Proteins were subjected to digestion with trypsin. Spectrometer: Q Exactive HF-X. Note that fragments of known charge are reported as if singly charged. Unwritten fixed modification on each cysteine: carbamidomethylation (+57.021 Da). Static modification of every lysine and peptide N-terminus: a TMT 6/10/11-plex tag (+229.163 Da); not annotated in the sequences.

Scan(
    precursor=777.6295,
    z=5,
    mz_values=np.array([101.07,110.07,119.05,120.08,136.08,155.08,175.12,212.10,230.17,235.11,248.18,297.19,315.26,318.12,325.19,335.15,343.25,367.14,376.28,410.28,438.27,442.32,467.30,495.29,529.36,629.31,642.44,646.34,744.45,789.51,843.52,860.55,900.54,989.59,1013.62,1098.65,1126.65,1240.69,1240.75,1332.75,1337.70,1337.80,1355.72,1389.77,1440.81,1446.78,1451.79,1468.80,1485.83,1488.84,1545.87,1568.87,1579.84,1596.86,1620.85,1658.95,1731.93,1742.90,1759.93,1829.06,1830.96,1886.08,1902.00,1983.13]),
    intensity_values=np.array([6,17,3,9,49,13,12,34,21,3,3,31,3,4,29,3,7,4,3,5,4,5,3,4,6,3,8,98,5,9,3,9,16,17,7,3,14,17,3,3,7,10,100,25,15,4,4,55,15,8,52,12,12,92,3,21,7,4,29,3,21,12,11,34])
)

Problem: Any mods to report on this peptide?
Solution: No, none to report.

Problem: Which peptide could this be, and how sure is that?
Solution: IVSLFAEHNDLQYAAPGGLIGVGTKIDPTLCR
Chance of being right: 0.99

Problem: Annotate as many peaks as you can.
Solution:
  101.07 immonium Q
  110.07 immonium H
  120.08 immonium F
  136.08 immonium Y
  155.08 int(PG)
  175.12 y_1
  212.10 int(PGG)
  230.17 tag ion
  235.11 int(YA)
  315.26 a_1
  318.12 y_2-NH3
  325.19 int(PGGL)
  335.15 y_2
  343.25 b_1
  367.14 int(HND)
  438.27 int(PGGLI)
  442.32 b_2
  495.29 int(PGGLIG)
  529.36 b_3
  629.31 y_5-NH3
  642.44 b_4
  646.34 y_5
  789.51 b_5
  860.55 b_6
  989.59 b_7
  1098.65 a_8
  1126.65 b_8
  1240.69 b_9
  1332.75 y_9
  1337.70 b_10-H2O
  1355.72 b_10
  1389.77 y_10
  1440.81 a_11
  1451.79 b_11-NH3
  1468.80 b_11
  1488.84 y_11
  1545.87 y_12
  1568.87 a_12
  1579.84 b_12-NH3
  1596.86 b_12
  1658.95 y_13
  1731.93 a_13
  1742.90 b_13-NH3
  1759.93 b_13
  1829.06 y_15
  1830.96 b_14
  1886.08 y_16
  1902.00 b_15
  1983.13 y_17

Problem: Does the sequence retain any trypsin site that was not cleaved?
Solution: The enzyme failed to cut after K25, giving a count of 1.

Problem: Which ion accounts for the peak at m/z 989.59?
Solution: Identity of m/z 989.59: b_7 - the first 7 residues (IVSLFAE), charge 1+.

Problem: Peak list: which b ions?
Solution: b1, b2, b3, b4, b5, b6, b7, b8, b9, b10, b11, b12, b13, b14 and b15.